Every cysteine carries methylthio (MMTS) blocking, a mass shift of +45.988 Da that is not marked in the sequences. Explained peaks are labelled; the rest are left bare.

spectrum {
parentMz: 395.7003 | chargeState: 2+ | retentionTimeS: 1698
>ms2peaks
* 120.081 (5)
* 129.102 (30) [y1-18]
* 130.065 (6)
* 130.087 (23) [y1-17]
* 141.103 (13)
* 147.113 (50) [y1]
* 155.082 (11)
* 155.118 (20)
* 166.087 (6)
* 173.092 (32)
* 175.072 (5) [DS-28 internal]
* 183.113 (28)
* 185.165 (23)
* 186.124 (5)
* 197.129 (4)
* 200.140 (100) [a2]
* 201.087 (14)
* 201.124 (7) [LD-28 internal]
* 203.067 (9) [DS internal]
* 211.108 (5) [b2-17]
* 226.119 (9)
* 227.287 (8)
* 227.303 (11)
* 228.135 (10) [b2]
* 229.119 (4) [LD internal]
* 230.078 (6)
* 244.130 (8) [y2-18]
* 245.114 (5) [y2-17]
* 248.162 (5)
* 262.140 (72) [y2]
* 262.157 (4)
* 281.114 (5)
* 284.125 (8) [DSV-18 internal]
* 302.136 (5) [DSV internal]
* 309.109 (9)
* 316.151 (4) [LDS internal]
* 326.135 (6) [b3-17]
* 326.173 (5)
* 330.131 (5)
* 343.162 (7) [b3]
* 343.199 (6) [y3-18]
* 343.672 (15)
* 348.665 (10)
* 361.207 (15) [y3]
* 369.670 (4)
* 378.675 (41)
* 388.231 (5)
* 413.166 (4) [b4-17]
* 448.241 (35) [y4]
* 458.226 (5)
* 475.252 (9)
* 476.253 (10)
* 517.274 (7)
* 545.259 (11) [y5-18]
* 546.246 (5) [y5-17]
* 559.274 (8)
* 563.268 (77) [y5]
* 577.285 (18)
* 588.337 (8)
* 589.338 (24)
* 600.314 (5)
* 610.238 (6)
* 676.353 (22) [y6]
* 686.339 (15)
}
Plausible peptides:
#1 NLDSVDK (confidence 99%)
Modified residues: none; Error: -1.0 ppm; Cleavages seen: 6 of 6

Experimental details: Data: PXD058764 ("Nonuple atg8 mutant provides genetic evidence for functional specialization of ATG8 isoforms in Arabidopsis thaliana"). The sample comes from Arabidopsis thaliana. Recorded for this sample: strain: Col-0; material: seedlings, 7-day-old; extract: streptavidin pull-down of biotinylated proteins, on-bead trypsin digest. The proteins underwent trypsin digestion. MS2 spectra: HCD, acquired on Orbitrap Exploris 480.